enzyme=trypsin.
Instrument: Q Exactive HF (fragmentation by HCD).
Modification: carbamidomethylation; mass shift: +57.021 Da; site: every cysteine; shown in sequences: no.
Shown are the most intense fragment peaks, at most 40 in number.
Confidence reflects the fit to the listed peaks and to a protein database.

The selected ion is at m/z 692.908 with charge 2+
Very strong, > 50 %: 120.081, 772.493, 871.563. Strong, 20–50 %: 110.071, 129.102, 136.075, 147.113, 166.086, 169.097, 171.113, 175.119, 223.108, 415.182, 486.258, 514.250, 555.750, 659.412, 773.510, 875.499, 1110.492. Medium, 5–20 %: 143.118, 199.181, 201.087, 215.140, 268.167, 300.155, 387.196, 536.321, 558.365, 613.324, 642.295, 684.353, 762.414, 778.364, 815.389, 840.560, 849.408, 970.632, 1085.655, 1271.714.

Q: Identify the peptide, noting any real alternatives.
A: LGEDVVITAQVLK
Match confidence: very high

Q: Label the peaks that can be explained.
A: y(1)-H2O+ 129.10, a(2)+ 143.12, y(1)+ 147.11, b(2)+ 171.11, b(3)+ 300.16, b(4)+ 415.18, a(5)+ 486.26, b(5)+ 514.25, y(5)+ 558.37, b(6)+ 613.32, y(6)+ 659.41, y(7)+ 772.49, y(8)+ 871.56, y(9)+ 970.63, y(10)+ 1085.66, y(12)+ 1271.71
Probably mixed in: LAHLTPELPAVAEFSTAETM(ox)GHSADR (4+, m/z 692.59): y(1)+ 175.12, b(5)+ 536.32, y(6)+ 642.30, b(7)+ 762.41, b(8)+ 875.50